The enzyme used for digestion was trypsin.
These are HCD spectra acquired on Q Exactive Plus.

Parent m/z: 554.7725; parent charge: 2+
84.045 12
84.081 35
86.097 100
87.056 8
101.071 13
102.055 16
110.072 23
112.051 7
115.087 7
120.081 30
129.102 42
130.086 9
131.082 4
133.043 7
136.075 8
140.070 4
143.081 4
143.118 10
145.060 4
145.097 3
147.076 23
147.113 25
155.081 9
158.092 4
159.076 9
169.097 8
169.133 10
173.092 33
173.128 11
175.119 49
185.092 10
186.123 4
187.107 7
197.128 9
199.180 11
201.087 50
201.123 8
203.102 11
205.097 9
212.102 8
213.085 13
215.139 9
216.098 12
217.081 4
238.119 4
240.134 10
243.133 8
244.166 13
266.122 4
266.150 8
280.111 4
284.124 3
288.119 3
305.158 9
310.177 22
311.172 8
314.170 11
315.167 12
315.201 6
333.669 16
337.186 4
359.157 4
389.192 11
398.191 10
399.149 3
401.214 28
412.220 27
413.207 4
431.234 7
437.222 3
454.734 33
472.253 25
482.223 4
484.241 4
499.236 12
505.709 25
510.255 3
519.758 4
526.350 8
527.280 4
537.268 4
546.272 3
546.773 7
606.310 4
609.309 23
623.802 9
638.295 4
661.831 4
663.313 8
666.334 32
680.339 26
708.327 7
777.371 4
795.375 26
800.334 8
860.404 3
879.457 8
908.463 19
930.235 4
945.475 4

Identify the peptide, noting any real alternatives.
AELEGHAPER
Chance of being right: 99%

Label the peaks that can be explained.
immonium E-H2O at 84.045, immonium L/I at 86.097, immonium E at 102.055, immonium H at 110.072, y1-NH3 at 158.092, int(AP) at 169.097, a2 at 173.092, y1 at 175.119, b2 at 201.087, int(EL-CO) at 215.139, int(EL) at 243.133, int(GHA) at 266.122, y5^2 at 305.158, b3 at 314.170, y6^2 at 333.669, y7^2 at 398.191, y3 at 401.214, y8^2 at 454.734, y4 at 472.253, b5-H2O at 482.223, y5 at 609.309, y6 at 666.334, a7 at 680.339, b7 at 708.327, y7-H2O at 777.371, y7 at 795.375, y8 at 908.463

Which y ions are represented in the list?
y1, y3, y4, y5, y6, y7 and y8.

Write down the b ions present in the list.
b2, b3 and b7.